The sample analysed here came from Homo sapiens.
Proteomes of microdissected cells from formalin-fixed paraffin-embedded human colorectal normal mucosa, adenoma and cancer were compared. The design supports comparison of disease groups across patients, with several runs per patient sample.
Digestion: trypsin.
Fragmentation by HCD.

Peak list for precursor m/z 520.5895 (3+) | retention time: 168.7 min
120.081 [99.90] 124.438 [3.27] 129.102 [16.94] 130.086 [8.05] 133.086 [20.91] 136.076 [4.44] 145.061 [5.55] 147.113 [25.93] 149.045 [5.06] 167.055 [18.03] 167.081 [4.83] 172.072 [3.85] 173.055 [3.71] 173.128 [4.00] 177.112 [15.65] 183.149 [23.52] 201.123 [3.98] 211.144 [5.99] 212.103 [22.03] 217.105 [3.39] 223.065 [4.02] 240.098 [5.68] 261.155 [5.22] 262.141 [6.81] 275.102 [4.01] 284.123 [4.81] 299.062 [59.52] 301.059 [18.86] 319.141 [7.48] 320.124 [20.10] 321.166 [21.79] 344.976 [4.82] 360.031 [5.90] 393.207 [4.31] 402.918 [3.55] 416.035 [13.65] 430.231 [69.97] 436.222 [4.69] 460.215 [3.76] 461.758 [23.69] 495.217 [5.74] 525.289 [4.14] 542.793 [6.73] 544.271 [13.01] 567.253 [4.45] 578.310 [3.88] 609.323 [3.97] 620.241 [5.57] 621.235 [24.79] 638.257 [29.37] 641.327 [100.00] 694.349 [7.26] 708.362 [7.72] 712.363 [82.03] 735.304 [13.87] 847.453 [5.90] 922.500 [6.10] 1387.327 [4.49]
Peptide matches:
* DGFFGNPLAPNPADK, probability 99%
Mods: none
Calculated monoisotopic mass: 1558.7416 Da
Precursor error: +3.2 ppm
Protein: Laminin subunit gamma-1 (LAMC1, P11047)
Species: Homo sapiens
Measured neutral mass: 1558.747 Da
Order taken from the database: D1-G2, F4-N6, P12-A13
Matched peaks:
120.081 [99.90](immonium F) 124.438 [3.27](none) 129.102 [16.94](y1-H2O) 130.086 [8.05](y1-NH3) 133.086 [20.91](none) 136.076 [4.44](none) 145.061 [5.55](a2) 147.113 [25.93](y1) 149.045 [5.06](none) 167.055 [18.03](none) 167.081 [4.83](none) 172.072 [3.85](GN internal) 173.055 [3.71](b2) 173.128 [4.00](none) 177.112 [15.65](none) 183.149 [23.52](PL-CO internal) 201.123 [3.98](none) 211.144 [5.99](PL internal) 212.103 [22.03](NP internal) 217.105 [3.39](none) 223.065 [4.02](none) 240.098 [5.68](none) 261.155 [5.22](none) 262.141 [6.81](y2) 275.102 [4.01](none) 284.123 [4.81](PAD internal) 299.062 [59.52](none) 301.059 [18.86](none) 319.141 [7.48](FGN internal) 320.124 [20.10](b3) 321.166 [21.79](y6(2+)) 344.976 [4.82](none) 360.031 [5.90](none) 393.207 [4.31](none) 402.918 [3.55](none) 416.035 [13.65](none) 430.231 [69.97](y4) 436.222 [4.69](none) 460.215 [3.76](none) 461.758 [23.69](y9(2+)) 495.217 [5.74](PNPAD internal) 525.289 [4.14](none) 542.793 [6.73](none) 544.271 [13.01](y5) 567.253 [4.45](none) 578.310 [3.88](none) 609.323 [3.97](none) 620.241 [5.57](b6-H2O) 621.235 [24.79](b6-NH3) 638.257 [29.37](b6) 641.327 [100.00](y6) 694.349 [7.26](y13(2+)) 708.362 [7.72](none) 712.363 [82.03](y7) 735.304 [13.87](b7) 847.453 [5.90](none) 922.500 [6.10](y9) 1387.327 [4.49](none)